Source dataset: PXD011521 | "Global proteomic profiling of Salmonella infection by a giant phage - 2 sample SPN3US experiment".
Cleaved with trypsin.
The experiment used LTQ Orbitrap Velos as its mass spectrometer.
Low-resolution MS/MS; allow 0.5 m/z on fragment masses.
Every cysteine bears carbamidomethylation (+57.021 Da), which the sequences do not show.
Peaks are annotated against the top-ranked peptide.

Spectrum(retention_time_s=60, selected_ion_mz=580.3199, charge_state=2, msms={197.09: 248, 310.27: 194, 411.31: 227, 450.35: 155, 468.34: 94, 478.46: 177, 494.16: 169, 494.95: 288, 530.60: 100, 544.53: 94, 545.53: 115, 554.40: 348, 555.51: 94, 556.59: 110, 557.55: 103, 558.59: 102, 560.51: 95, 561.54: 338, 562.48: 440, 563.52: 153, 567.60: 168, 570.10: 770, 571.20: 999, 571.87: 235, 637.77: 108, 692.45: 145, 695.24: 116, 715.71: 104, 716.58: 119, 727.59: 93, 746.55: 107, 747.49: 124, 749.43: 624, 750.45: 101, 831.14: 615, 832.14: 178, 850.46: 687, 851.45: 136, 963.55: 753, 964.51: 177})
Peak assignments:
197.09  b2
310.27  b3
411.31  b4
450.35  b5-H2O
468.34  b5
571.20  precursor-H2O^2+
692.45  y6
749.43  y7
750.45  y7 isotope
850.46  y8
851.45  y8 isotope
963.55  y9
964.51  y9 isotope
Call: [Delta:H(2)C(2)]-VALTGLTMAEK (favoured)
Observed mass: 1158.625 Da